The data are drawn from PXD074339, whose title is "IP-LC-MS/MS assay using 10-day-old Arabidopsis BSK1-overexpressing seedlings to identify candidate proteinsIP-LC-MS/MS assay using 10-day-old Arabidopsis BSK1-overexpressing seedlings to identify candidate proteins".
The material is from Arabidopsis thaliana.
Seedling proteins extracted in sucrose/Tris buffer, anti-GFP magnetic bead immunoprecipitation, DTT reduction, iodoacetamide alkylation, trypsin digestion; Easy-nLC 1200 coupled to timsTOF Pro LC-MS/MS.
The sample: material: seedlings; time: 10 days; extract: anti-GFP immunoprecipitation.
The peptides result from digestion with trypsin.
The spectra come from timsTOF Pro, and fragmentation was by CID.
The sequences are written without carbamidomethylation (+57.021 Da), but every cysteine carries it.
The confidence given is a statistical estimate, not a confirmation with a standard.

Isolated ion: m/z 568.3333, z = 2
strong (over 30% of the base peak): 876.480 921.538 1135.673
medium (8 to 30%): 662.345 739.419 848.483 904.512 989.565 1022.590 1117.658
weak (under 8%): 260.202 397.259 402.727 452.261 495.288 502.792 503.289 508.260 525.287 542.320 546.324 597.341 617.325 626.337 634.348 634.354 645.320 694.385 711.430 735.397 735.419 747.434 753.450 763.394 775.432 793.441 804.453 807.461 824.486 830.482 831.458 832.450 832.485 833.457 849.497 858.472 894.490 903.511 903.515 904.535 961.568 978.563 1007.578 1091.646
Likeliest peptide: ITPARAEHIK (confidence 0.99)
Calculated monoisotopic mass: 1134.6509 Da
Mass error: +1.0 ppm
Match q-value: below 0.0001
Marked peaks: 260.202 y2, 397.259 y3, 597.341 y5, 753.450 y6, 824.486 y7, 921.538 y8, 1022.590 y9, 739.419 b7, 876.480 b8, 989.565 b9, 495.288 b9²⁺, 807.461 y7-NH3, 903.515 y8-H2O, 904.512 y8-NH3, 452.261 y8-H2O²⁺, 502.792 y9-H2O²⁺, 503.289 y9-NH3²⁺, 858.472 b8-H2O, 848.483 a8, 961.568 a9, 1135.673 prec, 525.287 internal PARAE, 662.345 internal PARAEH